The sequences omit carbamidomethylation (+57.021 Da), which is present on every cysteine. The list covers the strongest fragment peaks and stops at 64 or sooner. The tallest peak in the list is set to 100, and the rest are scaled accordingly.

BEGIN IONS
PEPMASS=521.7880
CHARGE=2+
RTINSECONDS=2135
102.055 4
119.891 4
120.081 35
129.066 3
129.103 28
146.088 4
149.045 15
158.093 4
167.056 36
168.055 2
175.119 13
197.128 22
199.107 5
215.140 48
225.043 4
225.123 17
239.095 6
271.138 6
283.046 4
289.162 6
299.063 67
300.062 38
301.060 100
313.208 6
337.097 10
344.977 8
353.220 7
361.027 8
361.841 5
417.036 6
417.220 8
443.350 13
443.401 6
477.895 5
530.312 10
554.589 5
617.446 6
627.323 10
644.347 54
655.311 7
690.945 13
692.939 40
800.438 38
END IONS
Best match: ELGVNLQNR
ID confidence: secure, 99%
Also possible: none close
Mods: none | Theoretical neutral mass: 1041.5567 Da | Bond coverage: 5 of 8 | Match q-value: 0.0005 | Protein match: Metallo-beta-lactamase domain-containing protein (HMPREF9195_02188, A0AA87TDZ6) | Neutral mass: 1041.561 Da | Residues whose order the peaks leave open: E1-L2, G3-V4, N5-L6
Labelled peaks: y1 +R at 175.119 | y2 +N at 289.162 | y3 +Q at 417.220 | y5 +NL at 644.347 | y7 +GV at 800.438 | y1-NH3 at 158.093 | y5-NH3 at 627.323 | b2-H2O at 225.123 | a1 at 102.055 | a2 at 215.140 | GVN internal at 271.138

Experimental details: Experimental condition: material: cell pellet. Proteolytic enzyme: trypsin. Note that the instrument was Q Exactive.